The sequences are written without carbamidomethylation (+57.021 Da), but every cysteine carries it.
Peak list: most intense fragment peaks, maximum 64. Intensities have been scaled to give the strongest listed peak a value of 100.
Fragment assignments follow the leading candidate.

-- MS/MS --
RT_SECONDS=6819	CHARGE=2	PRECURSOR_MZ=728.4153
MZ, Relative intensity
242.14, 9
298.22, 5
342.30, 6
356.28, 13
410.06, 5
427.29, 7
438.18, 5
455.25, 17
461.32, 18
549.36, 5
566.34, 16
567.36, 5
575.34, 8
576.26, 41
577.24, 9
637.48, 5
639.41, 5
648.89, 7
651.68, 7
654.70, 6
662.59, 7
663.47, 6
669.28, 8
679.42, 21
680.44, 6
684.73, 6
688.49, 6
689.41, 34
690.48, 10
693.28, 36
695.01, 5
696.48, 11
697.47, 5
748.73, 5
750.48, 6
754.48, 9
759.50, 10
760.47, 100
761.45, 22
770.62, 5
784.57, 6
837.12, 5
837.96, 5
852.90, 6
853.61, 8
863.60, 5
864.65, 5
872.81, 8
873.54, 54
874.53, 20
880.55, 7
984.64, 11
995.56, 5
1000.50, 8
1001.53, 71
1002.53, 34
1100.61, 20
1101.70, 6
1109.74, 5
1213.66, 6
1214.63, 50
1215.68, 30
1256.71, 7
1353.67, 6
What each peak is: 760.47: y6, 1001.53: y8, 873.54: y7, 1214.63: y10, 576.26: y4, 1002.53: y8+i, 689.41: y5, 1215.68: y10+i, 761.45: y6+i, 679.42: b6-NH3, 874.53: y7+i, 1100.61: y9, 461.32: y3, 455.25: b4, 566.34: b5-NH3, 356.28: b3, 696.48: b6, 984.64: y8-NH3, 690.48: y5+i, 577.24: y4+i, 242.14: b2, 880.55: b8, 427.29: a4, 750.48: b7-NH3, 1101.70: y9+i, 680.44: b6-NH3+i, 298.22: y2, 697.47: b6+i, 567.36: b5-NH3+i, 995.56: b9, 863.60: b8-NH3, 438.18: b4-NH3
Plausible peptides: {"LQNVQIALDYLR(+10)": 0.99}
Mods: a heavy SILAC label on R12; Molecular formula: C59[13C]6H108N14[15N]4O19; Monoisotopic mass: 1454.8121 Da; Mass error: +2.7 ppm; Share of listed intensity explained: 74%; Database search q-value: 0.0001; From protein: Plectin (PLEC, Q15149); Precursor neutral mass: 1454.816 Da; Order not shown by the fragments: L1-Q2, L11-R12

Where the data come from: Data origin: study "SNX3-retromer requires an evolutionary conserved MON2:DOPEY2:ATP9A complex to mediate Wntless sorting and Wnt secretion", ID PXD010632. This sample is of Homo sapiens origin. Protease used: trypsin. Run on LTQ Orbitrap Velos, fragmented with CID. Fragment tolerance: 0.5 m/z.